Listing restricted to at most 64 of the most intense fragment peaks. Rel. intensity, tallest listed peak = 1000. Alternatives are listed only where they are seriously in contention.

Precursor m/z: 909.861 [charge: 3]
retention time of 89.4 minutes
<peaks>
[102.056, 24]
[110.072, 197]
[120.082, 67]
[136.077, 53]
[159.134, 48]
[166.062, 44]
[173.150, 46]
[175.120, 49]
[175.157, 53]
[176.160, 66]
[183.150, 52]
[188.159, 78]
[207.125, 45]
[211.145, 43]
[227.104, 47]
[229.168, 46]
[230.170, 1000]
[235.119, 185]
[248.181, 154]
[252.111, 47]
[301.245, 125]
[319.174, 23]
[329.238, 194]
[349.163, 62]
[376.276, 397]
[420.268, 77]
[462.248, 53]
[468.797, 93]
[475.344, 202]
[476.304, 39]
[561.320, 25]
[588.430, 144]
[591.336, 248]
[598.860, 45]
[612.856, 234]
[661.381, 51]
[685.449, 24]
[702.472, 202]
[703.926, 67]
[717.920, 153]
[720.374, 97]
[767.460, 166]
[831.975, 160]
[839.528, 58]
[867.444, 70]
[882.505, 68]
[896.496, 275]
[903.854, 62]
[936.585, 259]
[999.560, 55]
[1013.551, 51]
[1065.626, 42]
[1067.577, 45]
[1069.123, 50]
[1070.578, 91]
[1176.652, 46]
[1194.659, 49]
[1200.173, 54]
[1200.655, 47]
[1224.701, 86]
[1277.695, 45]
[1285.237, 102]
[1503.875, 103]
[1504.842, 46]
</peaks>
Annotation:
* 376.276 = y1
* 475.344 = y2
* 588.430 = y3
* 702.472 = y4
* 839.528 = y5
* 420.268 = y5^2+
* 936.585 = y6
* 468.797 = y6^2+
* 1065.626 = y7
* 1194.659 = y8
* 1503.875 = y11
* 1069.123 = y14^2+
* 1200.173 = y16^2+
* 329.238 = b1
* 476.304 = b2
* 591.336 = b3
* 720.374 = b4
* 867.444 = b5
* 1224.701 = b6
* 612.856 = b6^2+
* 661.381 = b7^2+
* 717.920 = b8^2+
* 767.460 = b9^2+
* 831.975 = b10^2+
* 896.496 = b11^2+
* 1013.551 = b13^2+
* 1070.578 = b14^2+
* 1176.652 = b16^2+
* 685.449 = y4-17
* 301.245 = a1
* 903.854 = precursor-18^3+
* 183.150 = int. PL-28
* 207.125 = int. PH-28
* 211.145 = int. PL
* 227.104 = int. EP
* 235.119 = int. PH
* 252.111 = int. HN
* 349.163 = int. PHN
* 462.248 = int. PHNL
* 102.056 = immonium E
* 110.072 = immonium H
* 120.082 = immonium F
* 230.170 = intact tag
Candidate sequences:
1. (tmt)-VFDEFK(tmt)PLVEEPHNLVK(tmt) - confident
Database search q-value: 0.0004 | Protein: Albumin (ALB, P49064) | Residues: 397-413 | Taxon: Felis catus | Observed mass: 2726.561 Da | Termini: one end was not made by the enzyme | Order not fixed by the main ion series: none

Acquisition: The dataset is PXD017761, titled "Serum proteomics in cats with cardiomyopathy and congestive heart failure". The specimen is from Felis catus. Experimental condition: material: serum. Proteolytic enzyme: trypsin. Tandem mass spectra were obtained on Q Exactive.